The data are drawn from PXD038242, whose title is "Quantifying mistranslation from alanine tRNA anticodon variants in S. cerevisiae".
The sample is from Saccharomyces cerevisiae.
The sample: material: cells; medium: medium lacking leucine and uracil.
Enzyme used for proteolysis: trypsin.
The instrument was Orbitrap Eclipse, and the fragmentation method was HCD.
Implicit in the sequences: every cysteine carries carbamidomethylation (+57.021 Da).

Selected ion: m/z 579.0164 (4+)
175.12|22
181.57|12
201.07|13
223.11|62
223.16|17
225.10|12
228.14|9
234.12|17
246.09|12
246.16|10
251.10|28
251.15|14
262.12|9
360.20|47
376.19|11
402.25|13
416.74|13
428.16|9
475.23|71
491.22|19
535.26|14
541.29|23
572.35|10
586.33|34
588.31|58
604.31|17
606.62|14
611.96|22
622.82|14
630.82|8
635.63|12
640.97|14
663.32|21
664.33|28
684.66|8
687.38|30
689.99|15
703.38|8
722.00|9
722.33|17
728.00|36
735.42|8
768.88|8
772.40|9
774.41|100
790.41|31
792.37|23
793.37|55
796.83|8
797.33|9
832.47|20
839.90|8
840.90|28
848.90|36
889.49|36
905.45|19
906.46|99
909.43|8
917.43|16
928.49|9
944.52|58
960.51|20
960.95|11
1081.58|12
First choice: M[Oxidation]NFSHGSYEYHK[Acetyl]SVIDNAR
Confidence: high, 95%
Other possibilities: -
Chemical formula: C100H145N29O33S
Calculated mass: 2312.0280 Da
Precursor mass error: +3.7 ppm
Matched intensity: 36%
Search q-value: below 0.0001
Species: Saccharomyces cerevisiae
Observed mass: 2312.036 Da
Fragment annotation:
| m/z | ion |
|---|---|
| 175.12 | y1 |
| 246.16 | y2 |
| 360.20 | y3 |
| 475.23 | y4 |
| 541.29 | y9(2+) |
| 588.31 | y5 |
| 606.62 | y15(3+) |
| 622.82 | y10(2+) |
| 635.63 | y16(3+) |
| 684.66 | y17(3+) |
| 687.38 | y6 |
| 768.88 | y12(2+) |
| 774.41 | y7 |
| 840.90 | y14(2+) |
| 909.43 | y15(2+) |
| 944.52 | y8 |
| 1081.58 | y9 |
Further peaks fit a co-eluting peptide: SYLEQSWSR (2+), giving b2 251.10, y4 535.26, y5 663.32, y6 792.37, y7 905.45